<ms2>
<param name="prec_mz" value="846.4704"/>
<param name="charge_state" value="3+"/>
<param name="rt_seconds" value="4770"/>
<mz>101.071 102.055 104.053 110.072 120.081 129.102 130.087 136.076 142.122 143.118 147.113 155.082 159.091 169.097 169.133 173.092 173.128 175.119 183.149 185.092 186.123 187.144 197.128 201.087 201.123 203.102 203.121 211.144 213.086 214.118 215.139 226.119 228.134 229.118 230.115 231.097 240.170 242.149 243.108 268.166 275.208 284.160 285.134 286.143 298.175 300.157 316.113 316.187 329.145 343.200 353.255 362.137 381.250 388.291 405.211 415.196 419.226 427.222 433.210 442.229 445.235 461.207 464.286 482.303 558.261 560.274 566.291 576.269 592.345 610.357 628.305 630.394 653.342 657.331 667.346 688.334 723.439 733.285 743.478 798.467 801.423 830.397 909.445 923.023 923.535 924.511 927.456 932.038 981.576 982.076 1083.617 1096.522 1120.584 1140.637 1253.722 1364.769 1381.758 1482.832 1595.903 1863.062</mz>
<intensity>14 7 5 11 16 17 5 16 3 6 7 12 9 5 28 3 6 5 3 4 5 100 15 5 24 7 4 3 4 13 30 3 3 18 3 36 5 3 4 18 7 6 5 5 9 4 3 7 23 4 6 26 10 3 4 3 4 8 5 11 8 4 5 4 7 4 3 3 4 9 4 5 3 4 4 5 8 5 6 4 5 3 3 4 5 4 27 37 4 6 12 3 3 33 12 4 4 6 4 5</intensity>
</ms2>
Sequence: TITEMVPGILTQLGPQDINQLKK
P(correct): 0.99
Mods: none | Mass error: -1.6 ppm | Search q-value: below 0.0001 | Protein: Transcription factor BTF3 (bic, Q9U9Q7) | Taxon: Drosophila melanogaster | Measured neutral mass: 2536.389 Da | Order not fixed by the main ion series: T1-I2, E4-M5, P7-I9, T11-Q12, P15-D17, N19-Q20
Peak annotations:
101.07: imm(Q)
102.06: imm(E)
104.05: imm(M)
129.10: y1-H2O
130.09: y1-NH3
147.11: y1
187.14: a2
197.13: b2-H2O
215.14: b2
268.17: internal PGI
275.21: y2
298.18: b3-H2O
316.19: b3
343.20: internal LTQ
362.14: internal TEM
381.25: internal PGIL
388.29: y3
427.22: b4-H2O
461.21: internal TEMV
558.26: b5-H2O
576.27: b5
610.36: internal PGILTQ
630.39: y5
657.33: b6-H2O
743.48: y6
798.47: y14++
932.04: y17++
981.58: y18++
982.08: y18++ isotope
1083.62: y9
1140.64: y10
1253.72: y11
1482.83: y13
1595.90: y14
1863.06: y17

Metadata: Species: Drosophila melanogaster. Digestion protease: trypsin. MS instrument: Q Exactive | fragmentation: HCD.